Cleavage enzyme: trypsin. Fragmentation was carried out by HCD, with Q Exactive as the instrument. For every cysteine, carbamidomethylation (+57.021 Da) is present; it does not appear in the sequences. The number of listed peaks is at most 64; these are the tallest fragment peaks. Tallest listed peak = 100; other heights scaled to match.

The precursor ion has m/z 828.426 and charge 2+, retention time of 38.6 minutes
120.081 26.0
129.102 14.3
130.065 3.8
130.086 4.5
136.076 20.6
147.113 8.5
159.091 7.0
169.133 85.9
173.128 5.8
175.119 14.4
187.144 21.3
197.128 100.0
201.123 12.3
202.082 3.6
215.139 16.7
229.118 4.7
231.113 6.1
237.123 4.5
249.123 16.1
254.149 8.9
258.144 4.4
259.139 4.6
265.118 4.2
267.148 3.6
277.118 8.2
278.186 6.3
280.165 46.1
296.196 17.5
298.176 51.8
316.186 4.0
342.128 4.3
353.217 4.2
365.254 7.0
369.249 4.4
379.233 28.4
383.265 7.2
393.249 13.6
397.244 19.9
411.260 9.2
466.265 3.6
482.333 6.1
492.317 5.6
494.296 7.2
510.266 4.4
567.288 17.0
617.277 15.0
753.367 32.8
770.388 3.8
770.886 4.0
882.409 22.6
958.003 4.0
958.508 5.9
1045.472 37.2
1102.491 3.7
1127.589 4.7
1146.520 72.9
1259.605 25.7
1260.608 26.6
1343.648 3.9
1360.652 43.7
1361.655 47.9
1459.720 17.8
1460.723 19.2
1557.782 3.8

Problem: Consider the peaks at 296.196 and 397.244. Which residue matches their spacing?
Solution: Measured gap 101.048 versus residue mass 101.048: a match to threonine (T).

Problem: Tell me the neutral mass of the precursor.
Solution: Neutral mass = 2 × (m/z − 1.00728) = 1654.837 Da.

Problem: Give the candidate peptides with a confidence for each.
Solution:
1. VPVTITYEWGSFTR [0.99]

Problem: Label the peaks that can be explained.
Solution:
imm. F: 120.08
imm. Y: 136.08
imm. W: 159.09
a2+: 169.13
int. VT-CO: 173.13
y1+: 175.12
int. TI-CO: 187.14
b2+: 197.13
int. VT: 201.12
int. TI: 215.14
int. FT-H2O: 231.11
int. TY-CO: 237.12
int. FT: 249.12
y2-NH3+: 259.14
int. TY: 265.12
b3-H2O+: 278.19
int. PVT-H2O: 280.17
b3+: 296.20
int. PVT: 298.18
int. TIT: 316.19
a4+: 369.25
b4-H2O+: 379.23
b4+: 397.24
int. PVTI: 411.26
b5-H2O+: 492.32
y4+: 510.27
y5+: 567.29
y6+: 753.37
y7+: 882.41
y8+: 1045.47
y9+: 1146.52
y10+: 1259.61
y10+ 13C: 1260.61
y11+: 1360.65
y11+ 13C: 1361.66
y12+: 1459.72
y12+ 13C: 1460.72